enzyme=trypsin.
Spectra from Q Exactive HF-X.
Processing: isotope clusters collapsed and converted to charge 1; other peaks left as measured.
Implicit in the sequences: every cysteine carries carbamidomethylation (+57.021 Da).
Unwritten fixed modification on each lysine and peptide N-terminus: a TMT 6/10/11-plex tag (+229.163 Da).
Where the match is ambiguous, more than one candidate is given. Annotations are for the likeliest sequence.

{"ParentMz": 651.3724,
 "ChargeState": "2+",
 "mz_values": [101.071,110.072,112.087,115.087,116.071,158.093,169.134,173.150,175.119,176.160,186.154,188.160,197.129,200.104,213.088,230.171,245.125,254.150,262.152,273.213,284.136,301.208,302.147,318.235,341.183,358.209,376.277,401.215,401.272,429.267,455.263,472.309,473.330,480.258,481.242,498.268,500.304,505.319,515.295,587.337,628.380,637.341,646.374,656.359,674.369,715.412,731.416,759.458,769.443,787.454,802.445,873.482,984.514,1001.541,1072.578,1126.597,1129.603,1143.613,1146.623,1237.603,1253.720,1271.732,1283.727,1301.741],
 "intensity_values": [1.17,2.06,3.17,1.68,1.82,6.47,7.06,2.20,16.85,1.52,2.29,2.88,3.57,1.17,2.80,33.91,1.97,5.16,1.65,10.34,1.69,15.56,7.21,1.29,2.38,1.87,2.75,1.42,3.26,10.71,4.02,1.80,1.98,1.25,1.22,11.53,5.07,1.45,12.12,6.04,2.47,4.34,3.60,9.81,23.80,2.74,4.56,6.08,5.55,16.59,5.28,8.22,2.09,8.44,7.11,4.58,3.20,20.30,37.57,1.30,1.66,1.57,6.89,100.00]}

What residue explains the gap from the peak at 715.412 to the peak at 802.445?
Observed 87.033, residue mass 87.032, matched to serine (S).

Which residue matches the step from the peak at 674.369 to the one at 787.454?
Gap 113.085: leucine or isoleucine (L/I), residue mass 113.084.

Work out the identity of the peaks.
1301.74: parent
230.17: cleaved tag
674.37: b5
175.12: y1
787.45: b6
301.21: b1
515.30: y5
498.27: y5-NH3
429.27: b2
273.21: a1
656.36: b5-H2O
1001.54: y10
873.48: y9
302.15: y3-NH3
169.13: PV-CO internal
158.09: y1-NH3
759.46: a6
587.34: b4
769.44: b6-H2O
802.45: y8
254.15: PVG internal
500.30: b3
646.37: a5
197.13: PV internal
401.27: a2
112.09: immonium R-NH3
715.41: y7
628.38: y6
341.18: PVGS internal
984.51: y10-NH3
245.13: y2-NH3
358.21: y7^2
472.31: a3
262.15: y2
401.22: y4-NH3
200.10: QA internal
101.07: immonium Q

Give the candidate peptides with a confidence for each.
AQASSIPVGSR, probability 0.99

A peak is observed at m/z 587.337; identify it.
It is b4 at m/z 587.337: the first 4 residues (AQAS), charge 1+.